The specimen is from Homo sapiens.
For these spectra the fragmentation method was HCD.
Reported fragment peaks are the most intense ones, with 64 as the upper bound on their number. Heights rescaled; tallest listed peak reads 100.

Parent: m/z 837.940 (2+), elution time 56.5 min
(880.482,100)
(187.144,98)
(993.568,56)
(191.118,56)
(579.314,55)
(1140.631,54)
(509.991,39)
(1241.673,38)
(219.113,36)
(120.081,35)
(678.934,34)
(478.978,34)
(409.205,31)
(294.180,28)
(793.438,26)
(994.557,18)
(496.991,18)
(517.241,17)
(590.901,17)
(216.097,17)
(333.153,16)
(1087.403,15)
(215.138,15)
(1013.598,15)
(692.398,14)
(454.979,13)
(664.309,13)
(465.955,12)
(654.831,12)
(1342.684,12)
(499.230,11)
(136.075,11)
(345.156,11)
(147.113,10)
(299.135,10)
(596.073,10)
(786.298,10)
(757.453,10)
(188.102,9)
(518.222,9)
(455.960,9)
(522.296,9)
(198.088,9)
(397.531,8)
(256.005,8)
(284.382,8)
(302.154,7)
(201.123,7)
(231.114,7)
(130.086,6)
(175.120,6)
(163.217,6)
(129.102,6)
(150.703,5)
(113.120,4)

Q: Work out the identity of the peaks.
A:
mz,ion
147.113,y1
294.180,y2
409.205,y3
522.296,y4
579.314,y5
692.398,y6
793.438,y7
880.482,y8
993.568,y9
1140.631,y10
1241.673,y11
219.113,b2
333.153,b3
129.102,y1-H2O
130.086,y1-NH3
517.241,b5-H2O
518.222,b5-NH3
664.309,b6-H2O
191.118,a2
187.144,internal-TI-CO
188.102,internal-NT-CO
198.088,internal-NT-H2O
201.123,internal-IS
215.138,internal-TI
216.097,internal-NT
120.081,immonium F

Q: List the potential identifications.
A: AFNTTFISTIGIDFK
Confidence: 0.99